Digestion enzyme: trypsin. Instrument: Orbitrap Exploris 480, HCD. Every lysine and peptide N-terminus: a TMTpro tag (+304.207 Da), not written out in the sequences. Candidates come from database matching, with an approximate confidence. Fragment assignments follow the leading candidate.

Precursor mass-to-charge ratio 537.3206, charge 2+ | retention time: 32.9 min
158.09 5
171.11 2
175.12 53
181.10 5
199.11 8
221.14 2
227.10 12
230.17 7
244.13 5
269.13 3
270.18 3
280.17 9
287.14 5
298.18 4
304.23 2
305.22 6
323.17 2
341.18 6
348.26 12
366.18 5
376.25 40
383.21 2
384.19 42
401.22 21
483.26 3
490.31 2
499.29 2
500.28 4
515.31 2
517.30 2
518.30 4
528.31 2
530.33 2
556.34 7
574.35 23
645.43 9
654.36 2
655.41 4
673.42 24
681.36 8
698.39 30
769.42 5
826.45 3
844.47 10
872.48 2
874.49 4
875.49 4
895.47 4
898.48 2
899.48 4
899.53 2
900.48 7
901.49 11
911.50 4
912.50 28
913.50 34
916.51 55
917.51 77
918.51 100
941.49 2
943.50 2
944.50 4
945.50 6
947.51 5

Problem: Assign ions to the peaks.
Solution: y1 +R 175.12, y3 +PE 401.22, y4 +V 500.28, y6 +PT 698.39, b1 +A 376.25, b3 +PT 574.35, b4 +V 673.42, b6 +PE 899.53, y1-NH3 158.09, y2-NH3 287.14, y3-H2O 383.21, y3-NH3 384.19, y4-NH3 483.26, y6-NH3 681.36, y6-NH3 2+ 341.18, b3-H2O 556.34, b4-H2O 655.41, a1 348.26, a4 645.43, prec-H2O 2+ 528.31, int PTV-H2O 280.17, int PTV 298.18, whole tag 305.22

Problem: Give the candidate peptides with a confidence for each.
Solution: APTVPER
Reliability: high, 95%

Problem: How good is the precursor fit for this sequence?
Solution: The error is +6.0 ppm relative to the theoretical m/z of 537.3174.

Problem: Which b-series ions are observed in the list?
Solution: b1, b3, b4 and b6.

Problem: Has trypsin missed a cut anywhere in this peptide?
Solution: Missed cleavages: none.